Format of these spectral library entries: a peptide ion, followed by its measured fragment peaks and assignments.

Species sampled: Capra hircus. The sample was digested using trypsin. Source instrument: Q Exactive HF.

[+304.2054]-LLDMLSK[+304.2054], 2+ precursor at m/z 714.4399
• [104.053, 110] immonium M
• [129.102, 65]
• [139.087, 91]
• [141.091, 251]
• [141.105, 79]
• [143.106, 147]
• [145.100, 245]
• [147.109, 462]
• [149.116, 130]
• [157.098, 48]
• [159.105, 96]
• [163.112, 138]
• [165.118, 63]
• [171.041, 42]
• [171.092, 54]
• [201.124, 47] internal LS
• [201.182, 803]
• [203.184, 538]
• [205.191, 182]
• [219.193, 441]
• [221.195, 250]
• [223.201, 86]
• [227.418, 190]
• [286.201, 49]
• [302.155, 45]
• [304.226, 148]
• [305.209, 341] intact tag
• [320.163, 72]
• [342.203, 100]
• [360.162, 80]
• [390.298, 163] a1
• [418.292, 942] b1
• [428.222, 96]
• [433.247, 65]
• [451.313, 295] y1
• [454.732, 41]
• [531.378, 276] b2
• [538.349, 337] y2
• [646.405, 1000] b3
• [647.563, 40]
• [651.432, 108] y3
• [749.449, 148] a4
• [777.442, 344] b4
• [782.475, 188] y4
• [862.533, 69] a5
• [870.477, 52]
• [890.525, 138] b5
• [897.499, 102] y5
• [959.552, 62] b6-H2O
• [977.574, 76] b6
• [1010.580, 184] y6
• [1123.667, 362]
• [1124.686, 55]
• [1209.678, 55]
• [1267.779, 81]
• [1281.746, 51]
• [1287.787, 62]
Estimated confidence: confident

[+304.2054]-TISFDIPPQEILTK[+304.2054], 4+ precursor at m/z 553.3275
• [101.072, 108]
• [102.338, 107]
• [103.969, 100]
• [112.129, 101]
• [129.103, 136]
• [141.093, 153]
• [147.110, 216]
• [164.087, 138]
• [191.106, 211]
• [201.182, 204]
• [203.184, 244]
• [205.190, 184]
• [207.113, 205]
• [219.193, 335]
• [221.195, 304]
• [223.202, 161]
• [226.120, 367]
• [227.413, 395]
• [229.066, 129]
• [235.109, 157]
• [258.110, 143]
• [263.102, 168]
• [294.688, 149]
• [305.166, 125]
• [305.210, 313] intact tag
• [323.171, 339] internal PPQ
• [355.162, 318]
• [362.227, 125]
• [376.246, 157]
• [388.242, 540]
• [406.257, 681] b1
• [424.220, 133]
• [451.312, 644] y1
• [452.213, 897] internal PPQE
• [489.329, 130]
• [501.333, 174] b2-H2O
• [519.343, 391] b2
• [537.305, 188]
• [565.295, 153] internal PPQEI
• [588.360, 344] b3-H2O
• [606.375, 369] b3
• [615.370, 214] y8 2+
• [665.441, 408] y3
• [778.527, 144] y4
• [868.465, 1000] b5
• [907.553, 143] y5
• [981.554, 230] b6
• [1017.250, 125]
• [1090.502, 115]
• [1163.355, 118]
• [1695.622, 126]
Estimated confidence: confident

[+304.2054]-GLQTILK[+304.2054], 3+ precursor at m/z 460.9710
• [101.071, 331] immonium Q
• [112.112, 35]
• [129.066, 53]
• [129.102, 60]
• [130.086, 51]
• [136.076, 39]
• [139.086, 50]
• [141.093, 50]
• [141.105, 63]
• [143.104, 49]
• [145.101, 109]
• [147.109, 128]
• [149.117, 55]
• [153.107, 93]
• [159.104, 39]
• [163.111, 48]
• [167.082, 78]
• [169.134, 30]
• [185.092, 26]
• [187.144, 123]
• [194.091, 37]
• [195.077, 52]
• [201.182, 347]
• [203.184, 177]
• [205.190, 102]
• [212.103, 122]
• [213.087, 41]
• [213.115, 28]
• [215.119, 65]
• [219.192, 263]
• [221.194, 158]
• [223.201, 87]
• [227.424, 30]
• [233.132, 60]
• [238.160, 54]
• [246.675, 35]
• [280.166, 32]
• [302.190, 38]
• [305.209, 131] intact tag
• [343.708, 146]
• [346.215, 31]
• [352.714, 61]
• [361.229, 55]
• [362.230, 1000] b1
• [377.740, 44]
• [386.253, 47]
• [418.291, 70]
• [447.320, 342] a2
• [450.312, 36]
• [451.314, 676] y1
• [474.319, 42]
• [475.314, 754] b2
• [492.338, 128]
• [563.397, 24]
• [564.398, 552] y2
• [575.380, 78] a3
• [603.373, 519] b3
• [659.395, 24]
• [660.397, 98]
• [676.426, 74] a4
• [677.476, 33] y3
• [686.410, 397] b4-H2O
• [704.420, 234] b4
• [778.532, 26] y4
Estimated confidence: confident

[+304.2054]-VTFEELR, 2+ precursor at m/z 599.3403
• [101.071, 138]
• [102.055, 218] immonium E
• [110.071, 534]
• [112.087, 145] immonium R-NH3
• [129.102, 143]
• [136.076, 138]
• [139.087, 207]
• [141.091, 390]
• [141.104, 142]
• [143.107, 162]
• [145.101, 353]
• [147.108, 568]
• [149.117, 187]
• [153.108, 187]
• [157.097, 103]
• [158.093, 289] y1-NH3
• [159.104, 450]
• [160.088, 109]
• [163.112, 242]
• [165.118, 135]
• [175.119, 970] y1
• [185.084, 113]
• [197.129, 110]
• [201.182, 681]
• [203.184, 671]
• [205.190, 266]
• [213.087, 96]
• [219.193, 389]
• [221.195, 364]
• [249.124, 138]
• [259.094, 112]
• [271.177, 181] y2-NH3
• [277.119, 128]
• [288.203, 924] y2
• [304.225, 150]
• [305.209, 423] intact tag
• [323.221, 141]
• [376.283, 107] a1
• [386.741, 96]
• [404.277, 622] b1
• [417.246, 223] y3
• [418.296, 118]
• [424.282, 240]
• [425.798, 145]
• [451.316, 202]
• [452.273, 434]
• [461.295, 126]
• [487.311, 161] b2-H2O
• [505.325, 178] b2
• [546.279, 108] y4
• [647.304, 106]
• [652.393, 136] b3
• [693.355, 268] y5
• [750.383, 107]
• [781.434, 234] b4
• [794.405, 610] y6
• [813.419, 106]
• [875.468, 108]
• [893.473, 1000]
• [910.475, 166] b5
• [1033.559, 103]
• [1051.569, 287]
• [1055.587, 252]
• [1057.587, 186]
Estimated confidence: confident